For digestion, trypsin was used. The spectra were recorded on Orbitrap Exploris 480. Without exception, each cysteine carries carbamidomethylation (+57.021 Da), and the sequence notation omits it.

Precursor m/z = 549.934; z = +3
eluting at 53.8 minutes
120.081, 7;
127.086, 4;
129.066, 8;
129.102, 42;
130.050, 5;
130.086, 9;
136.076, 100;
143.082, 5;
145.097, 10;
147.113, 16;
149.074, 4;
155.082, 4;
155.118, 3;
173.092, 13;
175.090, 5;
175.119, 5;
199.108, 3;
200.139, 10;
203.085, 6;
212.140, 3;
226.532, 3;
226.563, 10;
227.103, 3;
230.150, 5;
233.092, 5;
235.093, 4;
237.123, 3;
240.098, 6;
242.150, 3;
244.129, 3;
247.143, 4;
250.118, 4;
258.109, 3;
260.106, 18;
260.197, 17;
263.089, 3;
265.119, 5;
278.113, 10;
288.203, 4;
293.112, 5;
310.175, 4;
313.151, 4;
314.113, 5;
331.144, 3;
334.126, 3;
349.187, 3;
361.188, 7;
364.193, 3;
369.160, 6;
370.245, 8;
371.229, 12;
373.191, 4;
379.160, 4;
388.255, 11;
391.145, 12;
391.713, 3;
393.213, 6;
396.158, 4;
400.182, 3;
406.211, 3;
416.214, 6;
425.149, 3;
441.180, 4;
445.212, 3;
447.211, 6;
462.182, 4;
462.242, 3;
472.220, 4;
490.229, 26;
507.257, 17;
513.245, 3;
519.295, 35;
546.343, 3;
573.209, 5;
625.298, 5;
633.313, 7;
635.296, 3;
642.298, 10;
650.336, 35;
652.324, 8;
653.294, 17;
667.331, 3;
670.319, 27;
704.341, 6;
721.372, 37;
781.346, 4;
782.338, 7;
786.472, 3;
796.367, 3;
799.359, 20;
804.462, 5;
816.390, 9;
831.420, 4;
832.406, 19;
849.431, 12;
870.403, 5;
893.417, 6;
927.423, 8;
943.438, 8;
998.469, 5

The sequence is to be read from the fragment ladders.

Converting the precursor at m/z 549.934 (3+) to neutral mass gives 1646.780 Da.

From the C-terminus, the y series, with water plus one proton (19.018) as its origin:
y1 147.113: +128.095 = K
y2 260.197: +113.084 = L/I
y3 388.255: +128.058 = Q
y4 519.295: +131.040 = M
y5 650.336: +131.041 = M
y6 721.372: +71.036 = A
y7 849.431: +128.059 = Q
Remainder from the last y ion to MH+: 798.36 = an unassigned stretch

Take a proton (1.007) as the start and read the b series from the N-terminus:
b2 230.150: +229.143 = perhaps K + T (order unknown)
b3 393.213: +163.063 = Y
b4 507.257: +114.044 = N
b5 670.319: +163.062 = Y
b6 799.359: +129.040 = E
b7 927.423: +128.064 = Q

From these steps alone: [gap 229.143]YNYEQAMMQLK. Each L may be isoleucine.

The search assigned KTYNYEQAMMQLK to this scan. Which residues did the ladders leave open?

The gap of 229.143 is KT, calculated 229.143.
The whole peptide comes to 1646.780 Da, against 1646.780 measured.

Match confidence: 99%
Peak labels: 147.11 [y1+], 260.20 [y2+], 388.26 [y3+], 519.30 [y4+], 650.34 [y5+], 721.37 [y6+], 361.19 [y6++], 849.43 [y7+], 230.15 [b2+], 393.21 [b3+], 507.26 [b4+], 670.32 [b5+], 799.36 [b6+], 400.18 [b6++], 927.42 [b7+], 129.10 [y1-H2O+], 130.09 [y1-NH3+], 370.25 [y3-H2O+], 371.23 [y3-NH3+], 633.31 [y5-NH3+], 704.34 [y6-NH3+], 832.41 [y7-NH3+], 212.14 [b2-H2O+], 490.23 [b4-NH3+], 653.29 [b5-NH3+], 781.35 [b6-H2O+], 782.34 [b6-NH3+], 175.09 [internal AM-CO], 203.09 [internal AM], 235.09 [internal MM-CO], 237.12 [internal TY-CO], 240.10 [internal EQ-H2O], 242.15 [internal QL], 250.12 [internal YN-CO], 258.11 [internal EQ], 260.11 [internal MQ], 263.09 [internal MM], 265.12 [internal TY], 278.11 [internal YN], 293.11 [internal YE], 331.14 [internal QAM], 334.13 [internal AMM], 373.19 [internal MQL], 379.16 [internal TYN], 391.15 [internal MMQ], 462.18 [internal QAMM], 136.08 [Y immonium]